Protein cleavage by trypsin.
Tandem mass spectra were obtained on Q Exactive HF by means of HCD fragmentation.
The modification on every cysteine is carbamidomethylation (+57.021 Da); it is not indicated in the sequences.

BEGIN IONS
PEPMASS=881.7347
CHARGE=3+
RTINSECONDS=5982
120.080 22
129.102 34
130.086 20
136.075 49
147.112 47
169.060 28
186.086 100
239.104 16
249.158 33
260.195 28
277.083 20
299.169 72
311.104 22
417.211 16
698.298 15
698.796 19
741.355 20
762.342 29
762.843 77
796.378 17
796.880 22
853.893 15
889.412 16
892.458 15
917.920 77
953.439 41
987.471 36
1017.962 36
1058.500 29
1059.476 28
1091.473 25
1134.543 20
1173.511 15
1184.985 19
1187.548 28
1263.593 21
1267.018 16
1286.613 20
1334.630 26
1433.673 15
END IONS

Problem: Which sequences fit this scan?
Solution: ANLYM[Oxidation]EAGADASFVEAPRDDDELK
How sure: very strong
Alternative assignments: none found

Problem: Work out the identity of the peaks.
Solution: b2 at 186.09 | y17 2+ at 917.92 | b3 at 299.17 | immonium Y at 136.08 | y1 at 147.11 | y18 2+ at 953.44 | y8 at 987.47 | y19 2+ at 1017.96 | y1-H2O at 129.10 | y9 at 1058.50 | y10 at 1187.55 | y2 at 260.20 | y20-CH4SO 2+ at 1059.48 | b2-NH3 at 169.06 | y20 2+ at 1091.47 | immonium F at 120.08 | y14 2+ isotope at 796.88 | int. YM[Oxidation] at 311.10 | y1-NH3 at 130.09 | y11 at 1286.61 | int. M[Oxidation]E at 277.08 | y14 2+ at 796.38 | y16 2+ at 889.41 | y15 2+ at 853.89 | y12 at 1433.67

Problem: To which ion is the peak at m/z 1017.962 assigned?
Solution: m/z 1017.962 = y19 2+; the last 19 residues (EAGADASFVEAPRDDDELK), charge 2+.